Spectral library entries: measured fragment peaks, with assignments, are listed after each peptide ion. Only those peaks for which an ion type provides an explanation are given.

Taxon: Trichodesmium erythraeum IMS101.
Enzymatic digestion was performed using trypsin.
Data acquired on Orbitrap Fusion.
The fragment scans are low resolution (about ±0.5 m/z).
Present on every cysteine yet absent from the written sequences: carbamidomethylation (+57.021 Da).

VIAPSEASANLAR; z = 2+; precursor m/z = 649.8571
175.17 31 y1
185.17 57 a2
213.12 72 b2
246.17 43 y2
416.27 33 y8²⁺
508.32 61 y10²⁺
543.80 31 y11²⁺
544.33 31 y5
631.29 33 y6
702.36 75 y7
703.39 36 y7 M+1
831.37 71 y8
918.42 100 y9
1015.41 100 y10
1086.53 88 y11
1087.48 62 y11 M+1
Assignment confidence: near certain, 99%